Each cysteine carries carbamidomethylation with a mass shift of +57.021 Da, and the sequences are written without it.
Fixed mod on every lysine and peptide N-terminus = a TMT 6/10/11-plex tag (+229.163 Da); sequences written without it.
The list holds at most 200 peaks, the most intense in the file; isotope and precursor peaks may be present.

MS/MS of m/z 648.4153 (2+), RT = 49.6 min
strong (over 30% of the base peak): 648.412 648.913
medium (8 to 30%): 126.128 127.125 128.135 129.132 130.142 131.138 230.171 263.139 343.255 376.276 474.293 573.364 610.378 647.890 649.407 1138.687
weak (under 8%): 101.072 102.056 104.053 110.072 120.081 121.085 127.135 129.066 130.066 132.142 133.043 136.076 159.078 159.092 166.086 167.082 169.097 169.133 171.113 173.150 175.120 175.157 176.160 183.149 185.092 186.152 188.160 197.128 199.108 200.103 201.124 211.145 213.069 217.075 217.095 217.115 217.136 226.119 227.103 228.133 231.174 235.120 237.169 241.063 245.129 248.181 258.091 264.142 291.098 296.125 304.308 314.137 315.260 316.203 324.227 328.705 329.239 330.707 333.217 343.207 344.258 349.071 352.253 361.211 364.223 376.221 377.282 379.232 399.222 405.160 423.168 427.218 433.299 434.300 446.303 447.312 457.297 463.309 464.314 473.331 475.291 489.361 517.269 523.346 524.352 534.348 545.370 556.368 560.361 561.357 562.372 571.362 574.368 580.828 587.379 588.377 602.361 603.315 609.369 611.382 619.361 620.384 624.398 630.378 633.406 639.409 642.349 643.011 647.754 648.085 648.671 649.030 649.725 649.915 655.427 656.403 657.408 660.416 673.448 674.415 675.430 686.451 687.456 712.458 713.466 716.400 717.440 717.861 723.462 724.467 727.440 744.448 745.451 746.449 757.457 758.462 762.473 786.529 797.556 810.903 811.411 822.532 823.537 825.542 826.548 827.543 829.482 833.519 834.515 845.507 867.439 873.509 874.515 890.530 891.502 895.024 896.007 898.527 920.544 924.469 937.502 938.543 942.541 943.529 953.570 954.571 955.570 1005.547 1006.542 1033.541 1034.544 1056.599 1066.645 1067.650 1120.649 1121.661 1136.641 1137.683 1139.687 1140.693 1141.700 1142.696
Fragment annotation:
ion	m/z
y1	376.276
y2	463.309
y3	610.378
y4	723.462
y5	822.532
y6	953.570
b1	343.255
b2	474.293
b3	573.364
b4	686.451
b5	833.519
b6	920.544
a1	315.260
a2	446.303
a3	545.370
precursor-18(2+)	639.409
precursor(2+)	648.412
M immonium	104.053
F immonium	120.081
tag ion	230.171
reporter ion	126.128
reporter ion	127.125
reporter ion	127.135
reporter ion	128.135
reporter ion	129.132
reporter ion	130.142
reporter ion	131.138
F immonium isotope	121.085
reporter ion isotope	132.142
tag ion isotope	231.174
b1 isotope	344.258
y1 isotope	377.282
y2 isotope	464.314
b3 isotope	574.368
y3 isotope	611.382
precursor(2+) isotope	648.913
b4 isotope	687.456
y4 isotope	724.467
y5 isotope	823.537
b5 isotope	834.515
y6 isotope	954.571
y6 2nd isotope	955.570
Leading candidate: LMVIFSK, almost certain
PTMs: only the fixed ones
Theoretical neutral mass: 1294.8089 Da
Precursor error: +5.5 ppm
Explained intensity: 59%
Bonds covered: 6 of 6
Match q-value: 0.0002
Protein match: 45 kDa calcium-binding protein (Sdf4, Q91ZS3)
Protein positions: 102-108
Residues the ladder does not order: none

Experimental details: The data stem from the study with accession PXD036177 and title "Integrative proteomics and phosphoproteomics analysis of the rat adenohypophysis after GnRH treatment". organism=Rattus norvegicus. Sample details: material: adenohypophysis; multiplexed conditions: negative control and GnRH (gonadorelin) treated. Protease used: trypsin. MS2 spectra: HCD, acquired on Q Exactive HF.